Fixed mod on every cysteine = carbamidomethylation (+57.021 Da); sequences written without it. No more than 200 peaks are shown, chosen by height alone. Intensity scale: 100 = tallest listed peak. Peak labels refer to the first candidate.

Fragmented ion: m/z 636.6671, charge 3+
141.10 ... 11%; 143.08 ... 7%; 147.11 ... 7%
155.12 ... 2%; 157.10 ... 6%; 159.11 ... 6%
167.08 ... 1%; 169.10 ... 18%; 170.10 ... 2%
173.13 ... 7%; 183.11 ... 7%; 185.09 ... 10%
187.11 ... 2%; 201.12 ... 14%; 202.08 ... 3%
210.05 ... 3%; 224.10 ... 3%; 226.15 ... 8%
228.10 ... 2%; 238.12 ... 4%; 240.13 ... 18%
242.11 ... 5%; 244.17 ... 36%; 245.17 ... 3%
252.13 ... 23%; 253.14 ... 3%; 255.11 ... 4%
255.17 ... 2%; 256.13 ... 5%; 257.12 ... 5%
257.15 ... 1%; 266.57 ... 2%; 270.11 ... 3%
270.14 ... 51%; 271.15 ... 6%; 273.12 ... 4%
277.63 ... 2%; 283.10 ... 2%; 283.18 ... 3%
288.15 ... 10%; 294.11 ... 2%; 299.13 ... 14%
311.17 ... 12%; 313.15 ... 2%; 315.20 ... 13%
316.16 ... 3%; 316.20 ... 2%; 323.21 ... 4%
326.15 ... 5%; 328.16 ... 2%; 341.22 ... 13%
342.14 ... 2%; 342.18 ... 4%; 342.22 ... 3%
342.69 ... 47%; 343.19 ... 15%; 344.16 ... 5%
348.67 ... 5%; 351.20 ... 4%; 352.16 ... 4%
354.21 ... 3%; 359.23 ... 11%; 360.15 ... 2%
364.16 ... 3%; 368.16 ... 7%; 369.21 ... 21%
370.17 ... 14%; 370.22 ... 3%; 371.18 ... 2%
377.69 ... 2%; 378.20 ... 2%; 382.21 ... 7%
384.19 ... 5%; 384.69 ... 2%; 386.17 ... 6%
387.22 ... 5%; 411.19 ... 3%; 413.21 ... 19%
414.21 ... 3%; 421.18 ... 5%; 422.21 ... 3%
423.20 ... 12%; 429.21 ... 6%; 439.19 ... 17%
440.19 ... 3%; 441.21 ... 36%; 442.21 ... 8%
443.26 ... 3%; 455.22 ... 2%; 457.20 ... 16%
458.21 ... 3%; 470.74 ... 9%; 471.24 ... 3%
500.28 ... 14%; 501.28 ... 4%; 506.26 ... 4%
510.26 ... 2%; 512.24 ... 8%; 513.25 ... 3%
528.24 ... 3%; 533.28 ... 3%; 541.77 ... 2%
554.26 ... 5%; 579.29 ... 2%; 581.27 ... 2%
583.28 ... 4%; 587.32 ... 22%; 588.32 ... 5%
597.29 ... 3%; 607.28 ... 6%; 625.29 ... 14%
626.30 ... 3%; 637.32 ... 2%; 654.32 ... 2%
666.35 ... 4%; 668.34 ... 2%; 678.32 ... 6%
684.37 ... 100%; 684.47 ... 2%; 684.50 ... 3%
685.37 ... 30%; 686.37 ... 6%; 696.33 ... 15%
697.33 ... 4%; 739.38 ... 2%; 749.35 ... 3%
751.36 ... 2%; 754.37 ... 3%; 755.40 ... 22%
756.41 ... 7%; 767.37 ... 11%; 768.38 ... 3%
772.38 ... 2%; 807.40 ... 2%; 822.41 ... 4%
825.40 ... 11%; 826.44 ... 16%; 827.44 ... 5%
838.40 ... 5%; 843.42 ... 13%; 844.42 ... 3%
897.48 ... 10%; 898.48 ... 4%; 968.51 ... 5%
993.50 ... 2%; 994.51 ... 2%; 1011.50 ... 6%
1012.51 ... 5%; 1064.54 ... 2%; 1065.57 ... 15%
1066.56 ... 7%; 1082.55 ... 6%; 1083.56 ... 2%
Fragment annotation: 147.11 -> y_1, 244.17 -> y_2, 315.20 -> y_3, 443.26 -> y_5, 500.28 -> y_6, 587.32 -> y_7, 684.37 -> y_8, 342.69 -> y_8^2, 755.40 -> y_9, 378.20 -> y_9^2, 826.44 -> y_10, 897.48 -> y_11, 968.51 -> y_12, 1065.57 -> y_13, 533.28 -> y_13^2, 201.12 -> b_2, 288.15 -> b_3, 387.22 -> b_4, 772.38 -> b_9, 843.42 -> b_10, 1011.50 -> b_12, 1082.55 -> b_13, 226.15 -> y_2-H2O, 666.35 -> y_8-H2O, 183.11 -> b_2-H2O, 270.14 -> b_3-H2O, 369.21 -> b_4-H2O, 754.37 -> b_9-H2O, 825.40 -> b_10-H2O, 993.50 -> b_12-H2O, 1064.54 -> b_13-H2O, 173.13 -> a_2, 359.23 -> a_4, 141.10 -> int(AP-CO), 143.08 -> int(AA), 157.10 -> int(PS-CO), 159.11 -> int(SV-CO), 167.08 -> int(PS-H2O), 169.10 -> int(AP), 185.09 -> int(PS), 187.11 -> int(SV), 202.08 -> int(SGG), 224.10 -> int(PSG-H2O), 238.12 -> int(SAP-H2O), 240.13 -> int(APA), 242.11 -> int(PSG), 256.13 -> int(SAP), 257.12 -> int(GGAA), 273.12 -> int(GGSA), 299.13 -> int(PSGG), 311.17 -> int(APAA), 313.15 -> int(GSAP), 370.17 -> int(PSGGA), 382.21 -> int(PAAAA), 386.17 -> int(PSGGS), 441.21 -> int(PSGGAA), 457.20 -> int(PSGGSA), 170.10 -> int(AP) isotope, 245.17 -> y_2 isotope, 271.15 -> b_3-H2O isotope, 316.20 -> y_3 isotope, 343.19 -> y_8^2 isotope, 370.22 -> b_4-H2O isotope, 371.18 -> int(PSGGA) isotope, 442.21 -> int(PSGGAA) isotope, 458.21 -> int(PSGGSA) isotope, 501.28 -> y_6 isotope, 588.32 -> y_7 isotope, 685.37 -> y_8 isotope, 686.37 -> y_8 2nd isotope, 756.41 -> y_9 isotope, 827.44 -> y_10 isotope, 844.42 -> b_10 isotope, 898.48 -> y_11 isotope, 994.51 -> b_12-H2O isotope, 1012.51 -> b_12 isotope, 1083.56 -> b_13 isotope
Match: LSSVPSGGSAPAAAAPSGGAAPK
Confidence in the match: high
Calculated monoisotopic mass: 1906.9749 Da | Mass error: +2.4 ppm | Bond coverage: 16 of 22 | Protein's organism: Caenorhabditis elegans | Stretches of unproven order: L1-S2, P5-S9, G19-A20

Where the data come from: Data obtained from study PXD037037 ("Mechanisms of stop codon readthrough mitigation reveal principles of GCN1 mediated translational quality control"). The study's record names Caenorhabditis elegans and Homo sapiens. Worm lysates were used for GFP-Trap or UV-crosslinked biotinylated-probe mRNA pull-down. Bound proteins were digested on-bead with the iST kit (trypsin) and measured label-free on a Q Exactive HF. Proteins were subjected to digestion with trypsin. These are HCD spectra acquired on Q Exactive HF.